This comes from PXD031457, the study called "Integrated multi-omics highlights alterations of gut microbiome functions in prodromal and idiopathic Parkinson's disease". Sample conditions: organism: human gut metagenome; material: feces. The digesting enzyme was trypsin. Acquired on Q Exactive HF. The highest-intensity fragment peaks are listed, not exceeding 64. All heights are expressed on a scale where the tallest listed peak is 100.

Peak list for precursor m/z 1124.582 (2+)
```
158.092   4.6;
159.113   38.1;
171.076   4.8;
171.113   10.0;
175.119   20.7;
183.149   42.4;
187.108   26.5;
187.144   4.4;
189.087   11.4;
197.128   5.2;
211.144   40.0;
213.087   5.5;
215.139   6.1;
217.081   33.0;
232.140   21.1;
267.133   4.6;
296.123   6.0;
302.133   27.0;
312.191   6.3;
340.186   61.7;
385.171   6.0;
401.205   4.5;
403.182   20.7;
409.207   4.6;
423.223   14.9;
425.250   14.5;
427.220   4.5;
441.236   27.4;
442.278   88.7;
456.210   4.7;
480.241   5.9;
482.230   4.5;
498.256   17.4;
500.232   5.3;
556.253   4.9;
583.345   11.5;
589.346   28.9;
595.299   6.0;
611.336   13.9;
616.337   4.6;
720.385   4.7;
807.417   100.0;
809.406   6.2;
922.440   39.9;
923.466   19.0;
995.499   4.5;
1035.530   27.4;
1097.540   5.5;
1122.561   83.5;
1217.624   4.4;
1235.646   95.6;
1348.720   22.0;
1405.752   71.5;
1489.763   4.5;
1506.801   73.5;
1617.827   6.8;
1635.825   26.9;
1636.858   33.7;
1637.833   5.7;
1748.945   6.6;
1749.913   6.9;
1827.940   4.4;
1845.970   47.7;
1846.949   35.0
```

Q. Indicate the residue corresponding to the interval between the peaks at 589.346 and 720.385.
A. Gap 131.039: methionine (M), residue mass 131.040.

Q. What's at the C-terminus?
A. Residue: arginine (R).

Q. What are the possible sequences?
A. SVDTPLETGILSIDSMFPIGR (confidence 0.99)

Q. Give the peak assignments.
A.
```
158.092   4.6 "y1-NH3";
159.113   38.1 "a2";
171.076   4.8 "n/a";
171.113   10.0 "internal GI";
175.119   20.7 "y1";
183.149   42.4 "internal PL-CO";
187.108   26.5 "b2";
187.144   4.4 "n/a";
189.087   11.4 "internal DT-CO";
197.128   5.2 "n/a";
211.144   40.0 "internal PL";
213.087   5.5 "n/a";
215.139   6.1 "n/a";
217.081   33.0 "internal DT";
232.140   21.1 "y2";
267.133   4.6 "n/a";
296.123   6.0 "n/a";
302.133   27.0 "b3";
312.191   6.3 "internal TPL";
340.186   61.7 "internal PLE";
385.171   6.0 "b4-H2O";
401.205   4.5 "internal LETG";
403.182   20.7 "b4";
409.207   4.6 "n/a";
423.223   14.9 "n/a";
425.250   14.5 "y4-NH3";
427.220   4.5 "internal DTPL";
441.236   27.4 "internal TPLE";
442.278   88.7 "y4";
456.210   4.7 "n/a";
480.241   5.9 "n/a";
482.230   4.5 "b5-H2O";
498.256   17.4 "internal PLETG";
500.232   5.3 "b5";
556.253   4.9 "n/a";
583.345   11.5 "n/a";
589.346   28.9 "y5";
595.299   6.0 "n/a";
611.336   13.9 "internal PLETGI";
616.337   4.6 "n/a";
720.385   4.7 "y6";
807.417   100.0 "y7";
809.406   6.2 "n/a";
922.440   39.9 "y8";
923.466   19.0 "n/a";
995.499   4.5 "b10-H2O";
1035.530   27.4 "y9";
1097.540   5.5 "n/a";
1122.561   83.5 "y10";
1217.624   4.4 "y11-H2O";
1235.646   95.6 "y11";
1348.720   22.0 "y12";
1405.752   71.5 "y13";
1489.763   4.5 "y14-NH3";
1506.801   73.5 "y14";
1617.827   6.8 "y15-H2O";
1635.825   26.9 "y15";
1636.858   33.7 "n/a";
1637.833   5.7 "n/a";
1748.945   6.6 "y16";
1749.913   6.9 "n/a";
1827.940   4.4 "n/a";
1845.970   47.7 "y17";
1846.949   35.0 "n/a"
```